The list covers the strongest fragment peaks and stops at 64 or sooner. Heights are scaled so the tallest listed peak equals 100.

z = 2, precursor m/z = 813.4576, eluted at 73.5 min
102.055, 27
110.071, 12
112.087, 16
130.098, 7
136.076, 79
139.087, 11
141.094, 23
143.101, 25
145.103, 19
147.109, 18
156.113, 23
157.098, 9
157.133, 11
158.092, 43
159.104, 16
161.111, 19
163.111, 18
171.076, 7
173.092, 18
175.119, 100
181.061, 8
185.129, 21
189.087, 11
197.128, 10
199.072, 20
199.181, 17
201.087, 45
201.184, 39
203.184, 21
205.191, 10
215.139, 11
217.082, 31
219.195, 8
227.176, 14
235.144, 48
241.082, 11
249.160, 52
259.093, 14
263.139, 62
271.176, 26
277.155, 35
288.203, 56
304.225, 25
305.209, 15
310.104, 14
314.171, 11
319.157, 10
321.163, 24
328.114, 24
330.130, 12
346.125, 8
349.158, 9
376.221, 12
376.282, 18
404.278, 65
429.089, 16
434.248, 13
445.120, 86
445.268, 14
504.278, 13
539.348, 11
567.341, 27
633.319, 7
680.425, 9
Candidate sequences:
1. [+304.2054]-VYIIAEESELR, 99%
Modified residues: an iTRAQ 8-plex tag on the N-terminus
Elemental formula: C66[13C]7H120N17[15N]O23
Calculated monoisotopic mass: 1624.8979 Da
Error: +1.7 ppm
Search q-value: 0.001
What each peak is: E immonium at 102.055 | R-NH3 immonium at 112.087 | Y immonium at 136.076 | y1-NH3 at 158.092 | y1 at 175.119 | y2-NH3 at 271.176 | y2 at 288.203 | intact tag at 305.209 | internal IAE at 314.171 | internal EES-H2O at 328.114 | internal AEE at 330.130 | internal EES at 346.125 | a1 at 376.282 | b1 at 404.278 | y4 at 504.278 | a2 at 539.348 | b2 at 567.341 | y5 at 633.319 | b3 at 680.425

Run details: Sample species: Rattus rattus. enzyme=trypsin. Tandem mass spectra were obtained on LTQ Orbitrap Velos by means of HCD fragmentation.